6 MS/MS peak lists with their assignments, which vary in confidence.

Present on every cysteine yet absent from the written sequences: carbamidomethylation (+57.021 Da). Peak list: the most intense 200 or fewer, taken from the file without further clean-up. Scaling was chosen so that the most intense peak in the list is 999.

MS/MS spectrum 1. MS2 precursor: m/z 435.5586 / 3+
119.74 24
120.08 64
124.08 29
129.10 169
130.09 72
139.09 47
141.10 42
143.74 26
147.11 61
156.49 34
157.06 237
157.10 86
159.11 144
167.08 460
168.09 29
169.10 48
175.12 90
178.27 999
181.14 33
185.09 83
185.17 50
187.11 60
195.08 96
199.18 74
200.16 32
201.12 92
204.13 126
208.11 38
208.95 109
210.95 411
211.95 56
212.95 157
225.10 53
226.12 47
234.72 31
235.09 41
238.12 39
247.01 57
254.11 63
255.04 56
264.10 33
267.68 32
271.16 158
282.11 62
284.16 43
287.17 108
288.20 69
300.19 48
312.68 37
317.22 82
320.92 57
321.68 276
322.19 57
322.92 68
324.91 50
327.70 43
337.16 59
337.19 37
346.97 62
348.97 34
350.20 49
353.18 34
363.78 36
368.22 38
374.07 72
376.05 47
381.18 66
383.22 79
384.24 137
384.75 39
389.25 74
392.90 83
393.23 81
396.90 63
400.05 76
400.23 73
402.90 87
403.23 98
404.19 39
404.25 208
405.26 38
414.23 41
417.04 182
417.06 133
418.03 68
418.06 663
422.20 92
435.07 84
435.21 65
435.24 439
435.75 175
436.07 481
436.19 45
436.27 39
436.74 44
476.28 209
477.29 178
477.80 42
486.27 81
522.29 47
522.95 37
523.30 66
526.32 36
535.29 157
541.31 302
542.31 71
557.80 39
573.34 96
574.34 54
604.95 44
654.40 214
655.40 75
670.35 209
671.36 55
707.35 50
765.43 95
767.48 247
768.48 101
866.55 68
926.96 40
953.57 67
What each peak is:
541.31: y5
767.48: y7
157.06: b2-H3PO4
654.40: y6
404.25: y4
129.10: y1-H2O
271.16: y5++
159.11: y3++
384.24: y7++
204.13: y2
768.48: y7 M+1
403.23: precursor-H3PO4+++ M+1
402.90: precursor-H3PO4+++
317.22: y3
655.40: y6 M+1
130.09: y1-NH3
542.31: y5 M+1
866.55: y8
953.57: y9
523.30: y5-H2O
254.11: b3-H3PO4
147.11: y1
187.11: y2-NH3
255.04: b2
300.19: y3-NH3
327.70: y6++
284.16: internal PSV
384.75: y7++ M+1
405.26: y4 M+1
Leading candidate: SS(ph)PSVLIHSLGK (confidence 65%); else S(ph)SPSVLIHSLGK (confidence 35%)

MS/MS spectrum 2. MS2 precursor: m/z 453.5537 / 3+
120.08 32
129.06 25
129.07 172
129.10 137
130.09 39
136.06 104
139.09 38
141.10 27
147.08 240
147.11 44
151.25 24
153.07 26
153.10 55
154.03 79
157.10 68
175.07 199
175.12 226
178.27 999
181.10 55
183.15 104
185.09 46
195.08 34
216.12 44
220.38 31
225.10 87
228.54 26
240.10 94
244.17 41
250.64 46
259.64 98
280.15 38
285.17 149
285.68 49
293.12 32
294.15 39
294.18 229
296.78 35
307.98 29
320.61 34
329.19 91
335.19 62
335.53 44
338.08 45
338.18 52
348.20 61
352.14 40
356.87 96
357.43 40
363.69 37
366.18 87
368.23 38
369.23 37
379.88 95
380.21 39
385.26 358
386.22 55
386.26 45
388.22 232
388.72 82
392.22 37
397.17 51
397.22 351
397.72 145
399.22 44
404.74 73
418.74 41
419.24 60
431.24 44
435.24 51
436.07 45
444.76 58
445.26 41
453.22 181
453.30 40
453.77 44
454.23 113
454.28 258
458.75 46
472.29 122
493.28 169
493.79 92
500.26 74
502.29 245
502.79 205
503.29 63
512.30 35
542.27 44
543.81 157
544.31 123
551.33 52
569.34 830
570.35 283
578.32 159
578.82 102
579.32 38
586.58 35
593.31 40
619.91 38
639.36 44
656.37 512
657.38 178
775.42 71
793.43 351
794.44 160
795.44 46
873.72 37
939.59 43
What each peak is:
569.34: y5
656.37: y6
385.26: y3
793.43: y7
397.22: y7++
570.35: y5 M+1
454.28: y4-H2O
502.29: y9++
147.08: a2
388.22: y7-H2O++
175.12: y1
502.79: y9++ M+1
175.07: b2
657.38: y6 M+1
493.28: y9-H2O++
794.44: y7 M+1
543.81: y10-H3PO4++
285.17: y5++
397.72: y7++ M+1
544.31: y10-H3PO4++ M+1
472.29: y4
493.79: y9-H2O++ M+1
225.10: internal HS
388.72: y7-H2O++ M+1
775.42: y7-H2O
157.10: internal SP-CO
503.29: y9++ M+2
335.19: y9+++
348.20: internal PLH
444.76: y8-H2O++
551.33: y5-H2O
338.18: internal LHS
435.24: internal PLHS
285.68: y5++ M+1
795.44: y7 M+2
185.09: internal SP
338.08: b3-H2O
386.26: y3 M+1
335.53: y9+++ M+1
445.26: y8-H2O++ M+1
352.14: b6++
368.23: y3-NH3
Leading candidate: SST(ph)PLHSPSPIR (confidence 98%)

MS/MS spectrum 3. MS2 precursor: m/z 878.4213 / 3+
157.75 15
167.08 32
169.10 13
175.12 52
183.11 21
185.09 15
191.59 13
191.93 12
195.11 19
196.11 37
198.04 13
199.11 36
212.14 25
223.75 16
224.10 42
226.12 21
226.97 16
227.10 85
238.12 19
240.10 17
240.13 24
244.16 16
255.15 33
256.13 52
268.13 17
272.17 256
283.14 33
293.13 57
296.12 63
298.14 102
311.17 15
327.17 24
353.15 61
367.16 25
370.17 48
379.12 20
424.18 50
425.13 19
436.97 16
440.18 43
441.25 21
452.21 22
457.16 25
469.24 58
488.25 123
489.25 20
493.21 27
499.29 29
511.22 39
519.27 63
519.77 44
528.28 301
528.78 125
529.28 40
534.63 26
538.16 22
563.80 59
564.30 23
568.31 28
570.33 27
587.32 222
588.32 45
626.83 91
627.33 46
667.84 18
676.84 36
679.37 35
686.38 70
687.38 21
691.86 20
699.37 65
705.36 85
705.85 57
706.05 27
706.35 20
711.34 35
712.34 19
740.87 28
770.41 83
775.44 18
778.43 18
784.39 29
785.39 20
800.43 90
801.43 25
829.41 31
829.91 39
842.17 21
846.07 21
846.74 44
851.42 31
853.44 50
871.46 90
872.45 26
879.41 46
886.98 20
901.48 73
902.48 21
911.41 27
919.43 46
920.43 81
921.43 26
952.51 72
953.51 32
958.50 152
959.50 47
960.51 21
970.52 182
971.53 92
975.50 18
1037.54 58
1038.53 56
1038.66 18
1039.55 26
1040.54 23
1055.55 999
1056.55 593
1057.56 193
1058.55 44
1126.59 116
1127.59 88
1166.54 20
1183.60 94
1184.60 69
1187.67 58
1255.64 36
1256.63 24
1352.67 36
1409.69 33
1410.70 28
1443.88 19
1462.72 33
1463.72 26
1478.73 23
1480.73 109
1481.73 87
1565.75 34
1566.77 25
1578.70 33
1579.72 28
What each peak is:
1055.55: y10
1056.55: y10 M+1
528.28: y10++
272.17: y2
587.32: y5
1057.56: y10 M+2
970.52: b9
958.50: y9
528.78: y10++ M+1
488.25: y4
1126.59: y11
1480.73: b15-H3PO4
298.14: internal PEA
1183.60: b12-H3PO4
971.53: b9 M+1
800.43: y7
871.46: b8
1127.59: y11 M+1
1481.73: b15-H3PO4 M+1
227.10: internal PE
770.41: b7
901.48: y8
952.51: b9-H2O
686.38: y6
1184.60: b12-H3PO4 M+1
699.37: b6
519.27: y10-H2O++
563.80: y11++
1037.54: y10-H2O
469.24: internal PGTNV
1038.53: y10-H2O M+1
175.12: y1
256.13: internal PGT
853.44: b8-H2O
370.17: internal PGTN
959.50: y9 M+1
588.32: y5 M+1
519.77: y10-H2O++ M+1
1058.55: y10 M+3
529.28: y10++ M+2
1255.64: y12
199.11: internal PE-CO
676.84: y13++
1565.75: y16-H3PO4
255.15: y2-NH3
1409.69: b14-H3PO4
1578.70: b15
953.51: b9-H2O M+1
499.29: b4
568.31: internal PGTNVV
740.87: b15-H3PO4++
1579.72: b15 M+1
1410.70: b14-H3PO4 M+1
570.33: b5
1039.55: y10-H2O M+2
872.45: b8 M+1
1566.77: y16-H3PO4 M+1
801.43: y7 M+1
1256.63: y12 M+1
240.13: b2-H2O
327.17: internal APGT
564.30: y11++ M+1
1478.73: y15-H3PO4
1040.54: y10-H2O M+3
452.21: internal PEAPG
226.12: internal APG
960.51: y9 M+2
902.48: y8 M+1
687.38: y6 M+1
489.25: y4 M+1
238.12: internal PGT-H2O
667.84: y13-H2O++
169.10: internal AP
Leading candidate: KELQAEATVSGS(ph)PEAPGTNVVSEPR (confidence 95%)

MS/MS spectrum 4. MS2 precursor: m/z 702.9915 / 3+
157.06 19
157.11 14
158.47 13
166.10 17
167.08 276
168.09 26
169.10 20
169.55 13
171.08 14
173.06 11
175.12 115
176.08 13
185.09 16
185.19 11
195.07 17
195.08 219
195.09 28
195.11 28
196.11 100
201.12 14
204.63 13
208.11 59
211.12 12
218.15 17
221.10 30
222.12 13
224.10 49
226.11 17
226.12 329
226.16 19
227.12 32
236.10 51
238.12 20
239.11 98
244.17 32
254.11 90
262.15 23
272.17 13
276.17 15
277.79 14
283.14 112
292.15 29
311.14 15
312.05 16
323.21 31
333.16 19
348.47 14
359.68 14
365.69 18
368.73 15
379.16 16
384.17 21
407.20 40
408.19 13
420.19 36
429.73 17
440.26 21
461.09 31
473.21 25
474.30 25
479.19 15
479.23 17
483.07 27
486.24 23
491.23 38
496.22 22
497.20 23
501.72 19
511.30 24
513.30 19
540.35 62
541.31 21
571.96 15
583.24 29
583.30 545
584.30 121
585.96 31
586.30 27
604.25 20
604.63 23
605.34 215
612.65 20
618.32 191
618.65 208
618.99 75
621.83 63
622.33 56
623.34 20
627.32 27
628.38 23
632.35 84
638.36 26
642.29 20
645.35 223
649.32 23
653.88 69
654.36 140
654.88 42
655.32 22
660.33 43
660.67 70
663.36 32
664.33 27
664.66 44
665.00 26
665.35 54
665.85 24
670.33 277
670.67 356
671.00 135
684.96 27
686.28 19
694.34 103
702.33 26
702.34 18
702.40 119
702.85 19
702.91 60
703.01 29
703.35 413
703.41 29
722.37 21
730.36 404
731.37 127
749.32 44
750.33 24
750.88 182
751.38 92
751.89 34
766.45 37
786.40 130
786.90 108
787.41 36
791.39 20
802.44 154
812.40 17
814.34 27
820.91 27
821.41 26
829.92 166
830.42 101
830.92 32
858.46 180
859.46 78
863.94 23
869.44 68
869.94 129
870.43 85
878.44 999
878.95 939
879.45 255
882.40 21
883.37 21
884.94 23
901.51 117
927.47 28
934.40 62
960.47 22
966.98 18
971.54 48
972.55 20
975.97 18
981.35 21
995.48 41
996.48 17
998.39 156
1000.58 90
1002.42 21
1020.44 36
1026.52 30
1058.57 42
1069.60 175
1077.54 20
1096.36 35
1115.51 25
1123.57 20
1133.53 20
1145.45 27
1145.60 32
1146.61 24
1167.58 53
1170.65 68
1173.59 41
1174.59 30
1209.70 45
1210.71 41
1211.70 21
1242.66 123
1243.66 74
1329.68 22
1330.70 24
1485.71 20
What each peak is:
878.44: y17++
878.95: y17++ M+1
583.30: y5
730.36: y6
670.67: precursor-H3PO4+++ M+1
670.33: precursor-H3PO4+++
167.08: internal PS-H2O
879.45: y17++ M+2
618.65: y18+++ M+1
618.32: y18+++
750.88: y14++
858.46: y7
829.92: y16++
671.00: precursor-H3PO4+++ M+2
786.40: y15++
869.94: y17-NH3++
731.37: y6 M+1
1242.66: y11
584.30: y5 M+1
175.12: y1
283.14: y5-H2O++
786.90: y15++ M+1
830.42: y16++ M+1
751.38: y14++ M+1
254.11: b3-H3PO4
870.43: y17-NH3++ M+1
859.46: y7 M+1
618.99: y18+++ M+2
1243.66: y11 M+1
869.44: y17-H2O++
621.83: y11++
622.33: y11++ M+1
665.35: y12++
971.54: y8
1058.57: y9
787.41: y15++ M+2
751.89: y14++ M+2
830.92: y16++ M+2
585.96: y17+++
292.15: y5++
195.11: internal PP
586.30: y17+++ M+1
820.91: y16-H2O++
168.09: internal PS-H2O M+1
821.41: y16-H2O++ M+1
665.85: y12++ M+1
486.24: y4
722.37: y13++
972.55: y8 M+1
157.06: b2-H3PO4
513.30: internal PSSLK
365.69: y6++
429.73: y7++
185.09: internal PS
276.17: internal KF
157.11: y1-H2O
201.12: internal SL
Leading candidate: SS(ph)PPSAGNSPSSLKFPSSHR (confidence 75%); else S(ph)SPPSAGNSPSSLKFPSSHR (confidence 20%)

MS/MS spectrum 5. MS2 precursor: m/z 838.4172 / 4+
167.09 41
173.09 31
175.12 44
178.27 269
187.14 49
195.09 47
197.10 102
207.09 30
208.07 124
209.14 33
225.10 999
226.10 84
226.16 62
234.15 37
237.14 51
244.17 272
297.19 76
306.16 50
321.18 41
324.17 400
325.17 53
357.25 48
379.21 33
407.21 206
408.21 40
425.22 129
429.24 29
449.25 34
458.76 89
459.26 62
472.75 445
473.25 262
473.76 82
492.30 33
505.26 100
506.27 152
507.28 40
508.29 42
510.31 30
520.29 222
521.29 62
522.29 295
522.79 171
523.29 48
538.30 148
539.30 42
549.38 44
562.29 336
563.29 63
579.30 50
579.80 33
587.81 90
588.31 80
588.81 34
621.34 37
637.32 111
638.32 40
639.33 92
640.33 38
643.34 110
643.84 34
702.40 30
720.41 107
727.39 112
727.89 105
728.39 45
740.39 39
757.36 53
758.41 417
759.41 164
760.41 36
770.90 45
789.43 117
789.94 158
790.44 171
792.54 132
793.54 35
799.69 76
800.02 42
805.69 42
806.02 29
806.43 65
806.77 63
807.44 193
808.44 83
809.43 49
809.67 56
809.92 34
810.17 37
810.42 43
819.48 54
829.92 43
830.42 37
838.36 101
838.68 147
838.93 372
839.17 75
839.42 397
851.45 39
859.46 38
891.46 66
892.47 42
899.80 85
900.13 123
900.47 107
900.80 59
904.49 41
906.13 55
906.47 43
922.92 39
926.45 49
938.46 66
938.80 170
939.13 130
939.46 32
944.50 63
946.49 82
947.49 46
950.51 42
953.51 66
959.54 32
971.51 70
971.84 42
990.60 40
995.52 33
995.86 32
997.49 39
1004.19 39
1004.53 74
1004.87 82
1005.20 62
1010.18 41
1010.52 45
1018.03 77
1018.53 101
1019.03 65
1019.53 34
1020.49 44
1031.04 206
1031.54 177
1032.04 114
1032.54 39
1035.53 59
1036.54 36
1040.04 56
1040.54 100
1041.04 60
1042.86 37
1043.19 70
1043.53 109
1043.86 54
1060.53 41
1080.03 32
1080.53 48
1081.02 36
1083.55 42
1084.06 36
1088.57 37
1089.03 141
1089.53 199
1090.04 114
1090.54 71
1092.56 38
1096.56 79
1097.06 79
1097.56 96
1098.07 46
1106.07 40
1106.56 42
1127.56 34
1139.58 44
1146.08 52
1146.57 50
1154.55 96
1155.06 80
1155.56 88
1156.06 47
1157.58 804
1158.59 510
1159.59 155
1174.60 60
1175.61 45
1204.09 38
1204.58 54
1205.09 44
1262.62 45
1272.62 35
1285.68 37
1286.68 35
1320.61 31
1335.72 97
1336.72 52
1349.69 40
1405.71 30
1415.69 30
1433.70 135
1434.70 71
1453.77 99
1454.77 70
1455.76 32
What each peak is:
225.10: b2
1157.58: y12
1158.59: y12 M+1
472.75: b9++
758.41: y8
324.17: b3
562.29: y6
522.29: b10++
473.25: b9++ M+1
520.29: b5-H2O
407.21: b4-H2O
1089.53: y22++ M+1
807.44: b8
522.79: b10++ M+1
938.80: y28+++ M+1
759.41: y8 M+1
1159.59: y12 M+2
506.27: internal PTAHV
538.30: b5
1089.03: y22++
939.13: y28+++ M+2
425.22: b4
789.43: b8-H2O
1090.04: y22++ M+2
727.39: y15++
637.32: internal PTAHVM
643.34: y13++
1043.53: y31+++ M+2
727.89: y15++ M+1
197.10: a2
1040.54: y22-H3PO4++ M+1
505.26: y5
1453.77: y15
1154.55: y23++
587.81: b11++
1155.56: y23++ M+2
226.10: b2 M+1
808.44: b8 M+1
473.76: b9++ M+2
946.49: y10
588.31: b11++ M+1
1155.06: y23++ M+1
297.19: internal PAK
1090.54: y22++ M+3
1043.19: y31+++ M+1
1454.77: y15 M+1
938.46: y28+++
563.29: y6 M+1
944.50: b9
521.29: b5-H2O M+1
226.16: internal KP
1041.04: y22-H3PO4++ M+2
1174.60: b11
1040.04: y22-H3PO4++
1043.86: y31+++ M+3
1204.58: y24++ M+1
325.17: b3 M+1
1146.08: b22++
237.14: internal HV
579.30: y12++
306.16: b3-H2O
1146.57: b22++ M+1
809.43: b8 M+2
1080.53: y22-NH3++
523.29: b10++ M+2
1156.06: y23++ M+3
947.49: y10 M+1
1175.61: b11 M+1
770.90: y16++
728.39: y15++ M+2
1139.58: y12-H2O
1205.09: y24++ M+2
539.30: b5 M+1
508.29: internal PAKPN
1060.53: y11
321.18: y3
638.32: internal PTAHVM M+1
507.28: internal PTAHV M+1
408.21: b4-H2O M+1
740.39: y8-H2O
1204.09: y24++
859.46: y9
1285.68: y13
234.15: y2
1042.86: y31+++
1081.02: y22-NH3++ M+1
760.41: y8 M+2
1286.68: y13 M+1
1272.62: y25++
643.84: y13++ M+1
588.81: b11++ M+2
579.80: y12++ M+1
209.14: internal HV-CO
1455.76: y15 M+2
1080.03: y22-H2O++
939.46: y28+++ M+3
173.09: internal TA
207.09: b2-H2O
510.31: a5
Leading candidate: SHVTIPTAHVMPS(ph)TLGTSPAKPNSTPVGPSSSK (confidence 40%); else SHVTIPTAHVMPST(ph)LGTSPAKPNSTPVGPSSSK (confidence 30%); else SHVTIPTAHVMPSTLGTS(ph)PAKPNSTPVGPSSSK (confidence 15%); else SHVTIPTAHVMPSTLGT(ph)SPAKPNSTPVGPSSSK (confidence 5%)

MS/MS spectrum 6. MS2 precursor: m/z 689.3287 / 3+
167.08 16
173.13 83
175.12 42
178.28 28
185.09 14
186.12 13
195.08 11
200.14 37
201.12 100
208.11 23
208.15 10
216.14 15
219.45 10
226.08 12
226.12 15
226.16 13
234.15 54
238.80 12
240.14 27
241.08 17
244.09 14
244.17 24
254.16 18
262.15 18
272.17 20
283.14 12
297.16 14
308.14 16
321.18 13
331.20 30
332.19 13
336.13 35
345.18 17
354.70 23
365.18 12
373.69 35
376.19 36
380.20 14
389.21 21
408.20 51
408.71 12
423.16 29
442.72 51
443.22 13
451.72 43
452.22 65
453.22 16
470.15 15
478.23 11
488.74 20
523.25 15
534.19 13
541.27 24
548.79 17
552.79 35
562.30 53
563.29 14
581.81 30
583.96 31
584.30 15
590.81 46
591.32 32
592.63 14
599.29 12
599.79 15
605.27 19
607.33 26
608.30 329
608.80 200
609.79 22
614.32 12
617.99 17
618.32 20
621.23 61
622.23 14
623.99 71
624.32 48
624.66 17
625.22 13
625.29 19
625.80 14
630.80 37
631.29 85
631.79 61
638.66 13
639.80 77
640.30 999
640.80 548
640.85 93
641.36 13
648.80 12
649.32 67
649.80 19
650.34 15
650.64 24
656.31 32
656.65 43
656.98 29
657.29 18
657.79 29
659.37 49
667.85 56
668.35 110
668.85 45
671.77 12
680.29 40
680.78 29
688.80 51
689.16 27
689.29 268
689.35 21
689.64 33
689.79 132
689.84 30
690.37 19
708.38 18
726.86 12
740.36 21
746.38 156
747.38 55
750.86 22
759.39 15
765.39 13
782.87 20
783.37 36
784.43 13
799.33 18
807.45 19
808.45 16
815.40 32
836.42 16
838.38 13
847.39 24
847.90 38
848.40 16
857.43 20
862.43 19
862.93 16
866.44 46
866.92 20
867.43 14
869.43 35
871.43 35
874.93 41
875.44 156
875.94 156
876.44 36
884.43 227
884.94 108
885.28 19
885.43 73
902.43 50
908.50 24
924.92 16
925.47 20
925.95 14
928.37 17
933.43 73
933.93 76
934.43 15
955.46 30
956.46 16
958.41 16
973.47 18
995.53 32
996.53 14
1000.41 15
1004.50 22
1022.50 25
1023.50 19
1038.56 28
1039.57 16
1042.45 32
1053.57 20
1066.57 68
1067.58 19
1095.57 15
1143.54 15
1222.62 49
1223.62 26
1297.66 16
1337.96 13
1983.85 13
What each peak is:
746.38: y7
201.12: b2
173.13: a2
933.93: y17++ M+1
933.43: y17++
1066.57: b10
747.38: y7 M+1
562.30: y5
408.20: y8-H3PO4++
902.43: y9-H3PO4
1222.62: b12-H3PO4
656.65: y18+++ M+1
451.72: y9-H3PO4++
175.12: y1
376.19: y3
373.69: y7++
995.53: b9
815.40: y8-H3PO4
656.31: y18+++
656.98: y18+++ M+2
1038.56: a10
607.33: internal PRPQQ
1223.62: b12-H3PO4 M+1
908.50: b8
1067.58: b10 M+1
807.45: b7
973.47: y10-H3PO4
262.15: y2
708.38: internal PRPQQT
1039.57: a10 M+1
924.92: y17-NH3++
808.45: b7 M+1
934.43: y17++ M+2
1000.41: y9
563.29: y5 M+1
996.53: b9 M+1
365.18: y7-NH3++
408.71: y8-H3PO4++ M+1
Leading candidate: VTPRPQQTSASS(ph)PSSVNSR (confidence 95%)

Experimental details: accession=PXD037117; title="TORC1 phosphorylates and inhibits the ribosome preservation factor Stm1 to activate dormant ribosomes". Species in the dataset: Saccharomyces cerevisiae and Homo sapiens. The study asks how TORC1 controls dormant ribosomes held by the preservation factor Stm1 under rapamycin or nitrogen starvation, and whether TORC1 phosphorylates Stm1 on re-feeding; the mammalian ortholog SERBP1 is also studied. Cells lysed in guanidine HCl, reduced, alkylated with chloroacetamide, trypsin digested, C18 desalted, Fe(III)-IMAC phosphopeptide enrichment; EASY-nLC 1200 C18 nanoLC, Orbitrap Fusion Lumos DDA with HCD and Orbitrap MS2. Note that the instrument was Orbitrap Fusion Lumos.